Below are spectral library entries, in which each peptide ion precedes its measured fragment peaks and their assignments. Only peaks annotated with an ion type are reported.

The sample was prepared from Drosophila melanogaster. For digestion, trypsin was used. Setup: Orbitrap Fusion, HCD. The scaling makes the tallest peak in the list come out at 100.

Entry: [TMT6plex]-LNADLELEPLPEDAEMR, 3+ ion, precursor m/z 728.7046
158.092	3	y1-NH3
175.119	12	y1
183.149	20	int. PL-CO
199.107	7	int. EP-CO
211.144	7	int. PL
215.139	4	int. LE-CO
227.102	6	int. EP
230.170	26	intact tag
243.133	9	int. LE
289.132	4	y2-NH3
306.159	15	y2
315.258	5	a1
342.129	9	int. PED
343.253	9	b1
413.165	4	int. PEDA
424.183	16	y7^2
435.200	2	y3
457.296	8	b2
500.338	2	a3
506.238	27	y4
528.333	6	b3
542.208	7	int. PEDAE
621.265	15	y5
643.360	79	b4
673.247	2	int. PEDAEM
750.307	13	y6
756.443	39	b5
830.333	6	y7-NH3
847.360	72	y7
857.491	13	a6
867.476	2	b6-H2O
885.486	100	b6
960.444	7	y8
970.577	3	a7
998.570	18	b7
1040.466	2	y9-NH3
1057.496	70	y9
1099.618	4	a8
1127.612	18	b8
1168.530	3	y10-H2O
1186.539	3	y10
Probability: 99%

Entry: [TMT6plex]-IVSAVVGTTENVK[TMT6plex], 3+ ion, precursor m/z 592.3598
157.097	3	int. VG
159.076	2	int. SA
185.092	7	int. TT-H2O
203.102	4	int. TT
213.086	2	int. TE-H2O
214.118	4	int. NV
230.170	17	intact tag
231.097	4	int. TE
315.258	3	a1
343.253	9	b1
345.139	2	int. TEN
376.275	72	y1
442.321	9	b2
475.343	23	y2
511.343	4	b3-H2O
529.353	15	b3
572.359	5	y3-NH3
572.396	6	a4
582.380	9	b4-H2O
589.386	39	y3
600.390	74	b4
671.464	7	a5
699.458	100	b5
718.428	21	y4
798.527	27	b6
802.448	3	y5-NH3
819.476	11	y5
855.548	16	b7
920.523	3	y6
938.585	4	b8-H2O
956.596	3	b8
959.534	4	y7-H2O
960.518	4	y7-NH3
977.544	8	y7
Probability: 99%